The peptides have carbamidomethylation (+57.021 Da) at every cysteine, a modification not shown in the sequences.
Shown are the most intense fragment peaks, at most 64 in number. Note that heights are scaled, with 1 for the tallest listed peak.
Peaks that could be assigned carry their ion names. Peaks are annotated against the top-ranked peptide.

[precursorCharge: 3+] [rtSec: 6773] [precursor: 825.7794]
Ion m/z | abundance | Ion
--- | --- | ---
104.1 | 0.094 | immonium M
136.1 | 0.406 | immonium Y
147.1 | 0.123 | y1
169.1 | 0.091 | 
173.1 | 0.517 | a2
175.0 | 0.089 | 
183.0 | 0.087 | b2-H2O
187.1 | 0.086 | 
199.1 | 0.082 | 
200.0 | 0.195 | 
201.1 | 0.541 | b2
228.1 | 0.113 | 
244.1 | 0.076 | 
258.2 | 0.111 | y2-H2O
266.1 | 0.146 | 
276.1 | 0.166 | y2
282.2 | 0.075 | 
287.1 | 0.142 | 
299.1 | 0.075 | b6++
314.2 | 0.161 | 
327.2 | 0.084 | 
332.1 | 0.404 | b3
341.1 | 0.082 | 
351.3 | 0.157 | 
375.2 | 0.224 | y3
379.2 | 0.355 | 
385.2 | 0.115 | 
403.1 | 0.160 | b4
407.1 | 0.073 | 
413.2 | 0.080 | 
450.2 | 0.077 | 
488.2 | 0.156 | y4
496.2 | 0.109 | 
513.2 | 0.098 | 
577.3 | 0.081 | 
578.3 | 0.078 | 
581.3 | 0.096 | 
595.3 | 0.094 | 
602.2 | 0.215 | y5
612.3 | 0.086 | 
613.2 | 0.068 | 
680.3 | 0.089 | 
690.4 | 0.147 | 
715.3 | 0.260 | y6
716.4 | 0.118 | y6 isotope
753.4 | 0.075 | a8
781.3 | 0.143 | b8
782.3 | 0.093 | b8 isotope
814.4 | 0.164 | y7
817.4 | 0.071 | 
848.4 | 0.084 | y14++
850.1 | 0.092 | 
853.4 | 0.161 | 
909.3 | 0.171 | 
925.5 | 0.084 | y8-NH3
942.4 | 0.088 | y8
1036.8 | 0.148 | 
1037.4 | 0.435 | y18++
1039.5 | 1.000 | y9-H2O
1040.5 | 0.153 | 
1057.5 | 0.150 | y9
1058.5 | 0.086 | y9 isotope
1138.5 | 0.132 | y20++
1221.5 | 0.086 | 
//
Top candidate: SIMAPPALPTLYYDQVLNLVEK
ID confidence: 99%
Modifications: none | Chemical formula: C115H183N25O33S | Precursor mass error: +1.3 ppm | Bonds covered: 14 of 21 | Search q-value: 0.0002 | Protein: Uncharacterized protein (SPN3US_0074, G5DEG7) | Residues: 58-79 | Observed mass: 2474.316 Da | Stretches of unproven order: S1-I2, A7-L8, P9-Y13

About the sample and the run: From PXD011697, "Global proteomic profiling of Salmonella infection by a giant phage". The analysed material came from Salmonella phage SPN3US. Experimental condition: material: cells; medium: M9CA medium with glucose. The digestion used trypsin. Note that the instrument was Orbitrap Fusion Lumos. MS2 resolution: low (0.5 m/z tolerance).